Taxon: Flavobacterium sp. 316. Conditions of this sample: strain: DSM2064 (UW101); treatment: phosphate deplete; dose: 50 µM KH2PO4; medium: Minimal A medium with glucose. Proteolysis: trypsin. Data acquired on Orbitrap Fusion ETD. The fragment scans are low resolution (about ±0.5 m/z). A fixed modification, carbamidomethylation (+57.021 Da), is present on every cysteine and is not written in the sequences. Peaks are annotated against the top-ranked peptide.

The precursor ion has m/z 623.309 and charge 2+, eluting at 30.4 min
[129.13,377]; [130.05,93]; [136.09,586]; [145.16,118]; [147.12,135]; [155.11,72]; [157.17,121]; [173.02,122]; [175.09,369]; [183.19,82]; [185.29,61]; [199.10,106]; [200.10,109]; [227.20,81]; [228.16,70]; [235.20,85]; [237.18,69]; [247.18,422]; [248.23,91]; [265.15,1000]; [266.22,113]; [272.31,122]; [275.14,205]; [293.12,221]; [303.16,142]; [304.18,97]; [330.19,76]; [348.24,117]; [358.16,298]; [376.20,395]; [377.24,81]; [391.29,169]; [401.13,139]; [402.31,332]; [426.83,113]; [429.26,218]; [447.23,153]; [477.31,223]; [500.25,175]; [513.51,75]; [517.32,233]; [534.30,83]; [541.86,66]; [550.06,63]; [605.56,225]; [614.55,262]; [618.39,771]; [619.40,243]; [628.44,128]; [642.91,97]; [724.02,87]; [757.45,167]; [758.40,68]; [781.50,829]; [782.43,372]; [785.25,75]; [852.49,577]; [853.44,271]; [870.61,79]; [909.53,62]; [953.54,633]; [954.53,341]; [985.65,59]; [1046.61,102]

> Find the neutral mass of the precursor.
From (m/z − 1.00728) × 2 we get 1244.603 Da.

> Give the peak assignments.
{"Y immonium": 136.09, "y1-H2O": 157.17, "y1": 175.09, "a2": 265.15, "b2-H2O": 275.14, "b2": 293.12, "y2": 303.16, "b3-H2O": 376.20, "b3-H2O 13C": 377.24, "y6²⁺": 391.29, "y3": 402.31, "y7²⁺": 426.83, "b4-H2O": 447.23, "y8²⁺": 477.31, "y4": 517.32, "p-H2O²⁺": 614.55, "y5": 618.39, "y5 13C": 619.40, "y6": 781.50, "y6 13C": 782.43, "y7": 852.49, "y7 13C": 853.44, "y8": 953.54, "y8 13C": 954.53}

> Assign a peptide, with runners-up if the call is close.
- EYTAYTDVKR (confidence 99%)

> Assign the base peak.
Ion: a2. m/z: 265.15. Corresponds to the first 2 residues (EY), charge 1+, minus CO.

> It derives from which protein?
Choice-of-anchor I domain-containing protein (BB050_04236, A0AAC9D669, Flavobacterium anhuiense), residues 322 to 331; it is shared, with other genes numbering 2.

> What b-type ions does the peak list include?
b2.

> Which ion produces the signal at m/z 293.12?
The peak at m/z 293.12 is assigned to b2, which represents the first 2 residues (EY), charge 1+.